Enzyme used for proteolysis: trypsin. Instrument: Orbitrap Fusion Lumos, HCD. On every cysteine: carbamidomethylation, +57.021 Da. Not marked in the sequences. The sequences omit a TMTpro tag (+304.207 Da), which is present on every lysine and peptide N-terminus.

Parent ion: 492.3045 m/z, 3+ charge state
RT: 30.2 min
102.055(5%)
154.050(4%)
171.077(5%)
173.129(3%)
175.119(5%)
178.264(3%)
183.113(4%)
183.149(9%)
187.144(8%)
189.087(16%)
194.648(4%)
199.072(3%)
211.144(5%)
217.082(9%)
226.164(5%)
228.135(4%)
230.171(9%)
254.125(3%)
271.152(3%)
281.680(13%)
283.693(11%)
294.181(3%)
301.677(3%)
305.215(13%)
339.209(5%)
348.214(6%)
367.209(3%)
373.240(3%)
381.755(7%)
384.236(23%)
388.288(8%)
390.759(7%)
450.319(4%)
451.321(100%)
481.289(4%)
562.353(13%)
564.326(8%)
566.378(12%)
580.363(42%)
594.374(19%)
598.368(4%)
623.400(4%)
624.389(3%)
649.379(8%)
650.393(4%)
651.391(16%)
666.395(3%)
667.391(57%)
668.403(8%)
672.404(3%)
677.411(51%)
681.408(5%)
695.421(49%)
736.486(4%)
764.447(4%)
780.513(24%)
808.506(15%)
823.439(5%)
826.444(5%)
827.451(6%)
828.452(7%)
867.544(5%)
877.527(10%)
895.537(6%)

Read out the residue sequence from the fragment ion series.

The precursor ion at m/z 492.3045 carries charge 3+, so its neutral mass is 1473.892 Da.

Here is the y series, read from the C-terminus and starting from water plus a proton (19.018):
y1 451.321: +432.303 = K(+304.21)
y2 580.363: +129.042 = E
y3 667.391: +87.028 = S
y5 877.527: +210.136 = a gap that could be L/I + P
Step from the last y ion to MH+: 597.37 = a gap that could be H + R, after taking off the terminal +304.21

Starting from a proton (1.007), the b series reads from the N-terminus:
b2 598.368: +597.361 = a gap that could be H + R, after taking off the terminal +304.21
b3 695.421: +97.053 = P
b4 808.506: +113.085 = L/I
b5 895.537: +87.031 = S
Going from the last b ion to the whole peptide (MH+ minus water): 561.35 = a gap that could be E + K(+304.21)

The steps fix <gap 597.361>PLSEK, where a mass stands for residues that they leave open. Read L as L or I.

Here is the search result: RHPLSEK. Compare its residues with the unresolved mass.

The gap of 597.361 is (tmtpro)-RH, calculated 597.367.
Total: 1473.891 Da calculated, 1473.892 Da from the precursor.

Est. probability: 0.90
Annotation: 451.321 y1 | 226.164 y1++ | 580.363 y2 | 667.391 y3 | 877.527 y5 | 598.368 b2 | 695.421 b3 | 348.214 b3++ | 808.506 b4 | 895.537 b5 | 562.353 y2-H2O | 281.680 y2-H2O++ | 649.379 y3-H2O | 677.411 b3-H2O | 339.209 b3-H2O++ | 780.513 a4 | 867.544 a5 | 183.149 internal-PL-CO | 189.087 internal-SE-CO | 199.072 internal-SE-H2O | 211.144 internal-PL | 217.082 internal-SE | 102.055 imm. E | 305.215 cleaved tag